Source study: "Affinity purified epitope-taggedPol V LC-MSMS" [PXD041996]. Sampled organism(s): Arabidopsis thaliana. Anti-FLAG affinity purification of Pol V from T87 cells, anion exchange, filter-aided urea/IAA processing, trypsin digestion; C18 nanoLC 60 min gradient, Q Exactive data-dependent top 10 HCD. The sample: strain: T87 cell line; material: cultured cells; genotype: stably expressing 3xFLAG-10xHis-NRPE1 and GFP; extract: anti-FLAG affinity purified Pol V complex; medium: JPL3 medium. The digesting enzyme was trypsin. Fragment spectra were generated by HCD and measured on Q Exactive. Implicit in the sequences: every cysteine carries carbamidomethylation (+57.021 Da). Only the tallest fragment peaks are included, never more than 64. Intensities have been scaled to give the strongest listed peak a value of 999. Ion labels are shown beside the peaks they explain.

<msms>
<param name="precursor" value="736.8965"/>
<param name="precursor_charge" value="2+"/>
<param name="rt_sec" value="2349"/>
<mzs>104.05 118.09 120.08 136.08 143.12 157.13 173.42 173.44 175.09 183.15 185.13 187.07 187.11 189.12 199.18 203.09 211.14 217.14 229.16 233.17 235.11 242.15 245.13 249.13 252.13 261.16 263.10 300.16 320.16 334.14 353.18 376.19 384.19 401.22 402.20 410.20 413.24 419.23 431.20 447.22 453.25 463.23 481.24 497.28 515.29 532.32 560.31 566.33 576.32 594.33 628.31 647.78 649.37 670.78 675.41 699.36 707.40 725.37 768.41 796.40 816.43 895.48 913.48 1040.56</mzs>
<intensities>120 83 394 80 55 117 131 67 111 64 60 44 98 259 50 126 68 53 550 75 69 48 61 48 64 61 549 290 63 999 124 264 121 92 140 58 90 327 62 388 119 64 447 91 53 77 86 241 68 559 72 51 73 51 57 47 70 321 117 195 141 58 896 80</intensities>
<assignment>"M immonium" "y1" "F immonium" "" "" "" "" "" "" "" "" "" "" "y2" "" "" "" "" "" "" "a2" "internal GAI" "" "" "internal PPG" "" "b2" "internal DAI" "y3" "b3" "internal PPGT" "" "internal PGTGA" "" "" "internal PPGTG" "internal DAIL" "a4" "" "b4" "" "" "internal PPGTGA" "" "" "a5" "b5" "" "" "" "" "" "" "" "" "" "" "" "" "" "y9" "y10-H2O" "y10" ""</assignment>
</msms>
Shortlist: {"FDAILPPGTGAIMAV": "confident"}
PTMs: none; Elemental formula: C68H109N15O19S; Calculated monoisotopic mass: 1471.7745 Da; Share of listed intensity explained: 54%; Cleavages seen: 8 of 14; Residues whose order the peaks leave open: F1-D2, P7-I12